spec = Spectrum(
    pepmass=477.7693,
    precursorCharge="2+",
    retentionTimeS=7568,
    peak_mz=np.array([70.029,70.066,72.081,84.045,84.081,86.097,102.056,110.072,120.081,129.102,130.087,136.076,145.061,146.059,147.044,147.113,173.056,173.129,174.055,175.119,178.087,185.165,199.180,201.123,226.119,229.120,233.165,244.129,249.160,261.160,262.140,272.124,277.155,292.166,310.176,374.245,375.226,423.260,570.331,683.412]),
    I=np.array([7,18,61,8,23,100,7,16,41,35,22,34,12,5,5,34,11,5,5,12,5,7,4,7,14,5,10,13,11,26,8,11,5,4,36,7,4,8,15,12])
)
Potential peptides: {"N(+0.98)GVIFLYK": 0.98}
Modifications: deamidation on N1
Formula: C47H71N9O12
Monoisotopic mass: 953.5222 Da
Cleavages seen: 6 of 7
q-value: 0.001
Species: Caenorhabditis elegans
Measured neutral mass: 953.524 Da
Identified fragments: {"147.11": "y1+", "310.18": "y2+", "423.26": "y3+", "570.33": "y4+", "683.41": "y5+", "173.06": "b2+", "272.12": "b3+", "129.10": "y1-H2O+", "130.09": "y1-NH3+", "292.17": "y2-H2O+", "277.16": "y4-NH3++", "145.06": "a2+", "244.13": "a3+", "233.17": "IF-CO internal", "261.16": "IF internal", "374.25": "IFL internal", "72.08": "immonium V", "84.08": "immonium K-NH3", "86.10": "immonium L/I", "120.08": "immonium F", "136.08": "immonium Y"}

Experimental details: Organisms in this study: Caenorhabditis elegans and Homo sapiens. Digestion protease: trypsin. Data were collected with HCD fragmentation on Q Exactive HF.